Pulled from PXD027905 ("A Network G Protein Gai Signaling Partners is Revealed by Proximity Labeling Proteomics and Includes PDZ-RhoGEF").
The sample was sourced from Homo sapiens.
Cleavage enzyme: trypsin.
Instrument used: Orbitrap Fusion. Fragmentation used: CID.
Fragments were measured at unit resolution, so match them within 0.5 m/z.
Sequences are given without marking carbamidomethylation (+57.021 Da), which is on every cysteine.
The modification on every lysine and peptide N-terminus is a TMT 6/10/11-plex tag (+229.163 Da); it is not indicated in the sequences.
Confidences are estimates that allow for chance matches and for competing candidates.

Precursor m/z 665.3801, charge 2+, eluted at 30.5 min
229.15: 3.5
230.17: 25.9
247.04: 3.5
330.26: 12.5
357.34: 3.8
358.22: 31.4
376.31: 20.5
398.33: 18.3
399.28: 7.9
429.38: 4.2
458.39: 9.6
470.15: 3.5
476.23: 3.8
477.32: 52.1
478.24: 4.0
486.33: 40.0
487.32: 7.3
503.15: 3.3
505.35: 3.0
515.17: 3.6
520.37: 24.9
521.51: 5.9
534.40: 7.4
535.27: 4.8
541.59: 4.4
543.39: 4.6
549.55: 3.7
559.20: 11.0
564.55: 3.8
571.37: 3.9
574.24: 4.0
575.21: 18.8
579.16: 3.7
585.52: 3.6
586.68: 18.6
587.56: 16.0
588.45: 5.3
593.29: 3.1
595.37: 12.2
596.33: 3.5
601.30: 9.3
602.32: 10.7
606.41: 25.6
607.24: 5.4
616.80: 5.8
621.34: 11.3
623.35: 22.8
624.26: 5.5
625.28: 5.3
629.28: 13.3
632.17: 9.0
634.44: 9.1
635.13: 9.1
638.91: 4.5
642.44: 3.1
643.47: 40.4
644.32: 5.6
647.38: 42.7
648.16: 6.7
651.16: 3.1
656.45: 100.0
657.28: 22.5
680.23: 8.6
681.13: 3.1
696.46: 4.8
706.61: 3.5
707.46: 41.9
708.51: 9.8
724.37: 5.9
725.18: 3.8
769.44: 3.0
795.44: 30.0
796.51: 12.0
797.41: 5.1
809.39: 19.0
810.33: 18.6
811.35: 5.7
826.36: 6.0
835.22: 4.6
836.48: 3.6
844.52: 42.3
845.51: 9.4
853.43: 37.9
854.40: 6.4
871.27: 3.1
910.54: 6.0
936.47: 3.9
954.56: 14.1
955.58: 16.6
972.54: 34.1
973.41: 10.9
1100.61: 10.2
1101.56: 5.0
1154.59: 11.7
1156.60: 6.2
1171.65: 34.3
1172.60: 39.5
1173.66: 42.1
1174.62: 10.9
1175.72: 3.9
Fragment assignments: 376.31 [y1+ +K]; 477.32 [y2+ +T]; 606.41 [y3+ +E]; 707.46 [y4+ +T]; 844.52 [y5+ +H]; 972.54 [y6+ +Q]; 358.22 [b1+ +Q]; 486.33 [b2+ +Q]; 623.35 [b3+ +H]; 724.37 [b4+ +T]; 853.43 [b5+ +E]; 954.56 [b6+ +T]; 836.48 [b5-NH3+]; 936.47 [b6-H2O+]; 330.26 [a1+]; 458.39 [a2+]; 595.37 [a3+]; 696.46 [a4+]; 656.45 [precursor-H2O++]; 478.24 [y2+ 13C]; 487.32 [b2+ 13C]; 607.24 [y3+ 13C]; 624.26 [b3+ 13C]; 708.51 [y4+ 13C]; 845.51 [y5+ 13C]; 854.40 [b5+ 13C]; 973.41 [y6+ 13C]
Assignment: QQHTETK (high, 99%)
Mods: only the fixed ones | Formula: C51[13C]8H98N14[15N]2O18 | Error: +0.2 ppm | Intensity explained: 43% | Bond coverage: 6 of 6 | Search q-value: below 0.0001 | Species: Homo sapiens